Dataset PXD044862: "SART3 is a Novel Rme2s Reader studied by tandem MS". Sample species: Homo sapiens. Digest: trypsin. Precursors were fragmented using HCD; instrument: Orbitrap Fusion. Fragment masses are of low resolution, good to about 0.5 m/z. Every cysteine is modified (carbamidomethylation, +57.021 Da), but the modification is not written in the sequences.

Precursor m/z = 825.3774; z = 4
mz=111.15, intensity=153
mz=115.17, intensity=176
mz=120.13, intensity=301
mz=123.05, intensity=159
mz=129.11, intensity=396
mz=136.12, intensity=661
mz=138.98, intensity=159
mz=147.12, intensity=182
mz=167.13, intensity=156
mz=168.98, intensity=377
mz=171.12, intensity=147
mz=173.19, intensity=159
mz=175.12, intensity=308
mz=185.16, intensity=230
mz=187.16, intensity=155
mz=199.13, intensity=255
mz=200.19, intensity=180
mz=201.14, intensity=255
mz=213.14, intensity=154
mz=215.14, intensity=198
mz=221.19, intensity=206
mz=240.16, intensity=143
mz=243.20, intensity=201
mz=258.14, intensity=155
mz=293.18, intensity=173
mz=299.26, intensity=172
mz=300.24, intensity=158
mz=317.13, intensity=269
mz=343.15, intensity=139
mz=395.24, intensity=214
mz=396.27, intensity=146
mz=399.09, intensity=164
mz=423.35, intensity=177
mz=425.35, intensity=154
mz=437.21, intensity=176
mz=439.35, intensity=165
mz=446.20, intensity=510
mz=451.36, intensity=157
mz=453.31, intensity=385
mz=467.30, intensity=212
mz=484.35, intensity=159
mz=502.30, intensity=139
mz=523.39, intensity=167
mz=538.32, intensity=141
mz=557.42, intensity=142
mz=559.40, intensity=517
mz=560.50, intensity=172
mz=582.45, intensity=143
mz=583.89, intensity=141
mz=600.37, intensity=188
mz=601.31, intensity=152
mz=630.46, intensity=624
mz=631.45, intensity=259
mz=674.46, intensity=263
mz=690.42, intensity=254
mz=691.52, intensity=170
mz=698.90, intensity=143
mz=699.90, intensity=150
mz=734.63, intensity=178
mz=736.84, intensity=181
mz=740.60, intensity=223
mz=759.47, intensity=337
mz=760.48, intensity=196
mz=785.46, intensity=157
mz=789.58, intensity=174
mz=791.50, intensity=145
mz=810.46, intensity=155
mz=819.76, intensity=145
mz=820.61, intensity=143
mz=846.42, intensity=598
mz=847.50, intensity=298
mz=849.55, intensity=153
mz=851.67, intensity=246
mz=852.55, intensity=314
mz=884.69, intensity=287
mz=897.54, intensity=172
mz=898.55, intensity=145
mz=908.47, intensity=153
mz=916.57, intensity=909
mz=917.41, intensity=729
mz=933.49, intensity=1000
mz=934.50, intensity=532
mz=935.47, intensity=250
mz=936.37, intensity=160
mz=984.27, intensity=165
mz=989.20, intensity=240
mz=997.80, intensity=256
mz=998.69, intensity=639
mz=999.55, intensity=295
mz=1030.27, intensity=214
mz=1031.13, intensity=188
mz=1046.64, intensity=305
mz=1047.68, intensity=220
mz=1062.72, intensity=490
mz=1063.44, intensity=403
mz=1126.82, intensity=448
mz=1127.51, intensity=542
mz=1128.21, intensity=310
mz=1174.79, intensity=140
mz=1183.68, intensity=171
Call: AKVDEFPLCGHM(ox)VSDEYEQ(deam)LSSEALEAAR
Probability: 0.75
Alternative assignments: other [0.25]
What each peak is: 175.12 (y1) | 317.13 (y3) | 446.20 (y4) | 559.40 (y5) | 630.46 (y6) | 759.47 (y7) | 846.42 (y8) | 933.49 (y9) | 467.30 (y9²⁺) | 1046.64 (y10) | 299.26 (b3) | 690.42 (b6) | 916.57 (b16²⁺) | 1062.72 (b18²⁺) | 1126.82 (b19²⁺) | 1183.68 (b20²⁺) | 120.13 (imm. F) | 136.12 (imm. Y) | 560.50 (y5 M+1) | 631.45 (y6 M+1) | 760.48 (y7 M+1) | 847.50 (y8 M+1) | 934.50 (y9 M+1) | 1047.68 (y10 M+1)